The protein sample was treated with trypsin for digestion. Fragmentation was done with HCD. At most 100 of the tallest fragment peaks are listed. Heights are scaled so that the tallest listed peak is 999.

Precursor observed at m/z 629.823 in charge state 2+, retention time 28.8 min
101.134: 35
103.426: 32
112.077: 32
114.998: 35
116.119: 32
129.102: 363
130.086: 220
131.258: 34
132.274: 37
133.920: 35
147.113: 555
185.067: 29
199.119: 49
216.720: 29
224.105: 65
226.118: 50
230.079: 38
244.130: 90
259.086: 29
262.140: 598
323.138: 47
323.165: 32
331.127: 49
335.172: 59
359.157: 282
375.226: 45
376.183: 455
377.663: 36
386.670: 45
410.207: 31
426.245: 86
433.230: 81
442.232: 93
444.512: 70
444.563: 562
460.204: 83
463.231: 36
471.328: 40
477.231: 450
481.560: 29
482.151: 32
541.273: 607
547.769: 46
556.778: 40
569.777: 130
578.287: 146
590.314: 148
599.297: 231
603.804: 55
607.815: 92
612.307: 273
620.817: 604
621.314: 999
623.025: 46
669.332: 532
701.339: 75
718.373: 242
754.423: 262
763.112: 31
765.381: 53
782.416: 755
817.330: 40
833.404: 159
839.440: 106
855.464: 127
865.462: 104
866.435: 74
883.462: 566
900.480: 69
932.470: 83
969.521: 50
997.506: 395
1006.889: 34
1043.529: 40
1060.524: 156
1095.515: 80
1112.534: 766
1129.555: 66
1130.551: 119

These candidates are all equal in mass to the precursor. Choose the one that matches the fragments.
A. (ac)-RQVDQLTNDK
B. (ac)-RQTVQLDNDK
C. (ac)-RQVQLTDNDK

A, namely (ac)-RQVDQLTNDK. Looking at matched b and y ions, we get 19 for A, 11 for B and 13 for C.

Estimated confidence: very strong
Assignments: y1-H2O 129.102; y1-NH3 130.086; y1 147.113; b1 199.119; int(ND) 230.079; y2-H2O 244.130; y2 262.140; int(TND) 331.127; b5(2+) 335.172; y3-NH3 359.157; y3 376.183; b3 426.245; b7-H2O(2+) 433.230; b7(2+) 442.232; y4-NH3 460.204; y4 477.231; b4 541.273; b9-H2O(2+) 547.769; y5 590.314; precursor-H2O(2+) 620.817; precursor-NH3(2+) 621.314; b5 669.332; y6 718.373; a6 754.423; b6 782.416; y7 833.404; a7 855.464; b7-H2O 865.462; b7-NH3 866.435; b7 883.462; y8 932.470; b8 997.506; y9 1060.524; b9-NH3 1095.515; b9 1112.534